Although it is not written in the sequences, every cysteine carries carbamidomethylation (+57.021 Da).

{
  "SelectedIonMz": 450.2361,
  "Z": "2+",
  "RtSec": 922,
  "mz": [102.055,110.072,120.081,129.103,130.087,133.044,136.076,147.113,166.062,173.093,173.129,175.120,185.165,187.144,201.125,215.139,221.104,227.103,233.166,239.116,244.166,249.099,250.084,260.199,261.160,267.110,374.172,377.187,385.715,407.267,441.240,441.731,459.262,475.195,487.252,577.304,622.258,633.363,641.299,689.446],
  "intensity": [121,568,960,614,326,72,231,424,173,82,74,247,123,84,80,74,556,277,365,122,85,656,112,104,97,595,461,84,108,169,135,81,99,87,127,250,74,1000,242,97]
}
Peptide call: EIMEHIK 0.35 or ELMEHLK 0.35 or something unlisted 0.30
Leucine and isoleucine cannot be told apart here.
Measured neutral mass: 898.458 Da
Ion assignments for the leading candidate:
a1 102.055
immonium H 110.072
y1-H2O 129.103
y1-NH3 130.087
y1 147.113
a2 215.139
y2 260.199
b3 374.172
b6 2+ 377.187
y6 2+ 385.715
precursor-NH3 2+ 441.731
b5-H2O 622.258

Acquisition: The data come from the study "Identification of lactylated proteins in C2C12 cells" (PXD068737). Biological source: Mus musculus. Sample details: strain: C2C12; material: cells; treatment: lactate; dose: 50 mM; extract: anti-lactyl-lysine immunoprecipitation. The peptides come from proteins digested with trypsin. Acquisition: HCD on Orbitrap Exploris 480.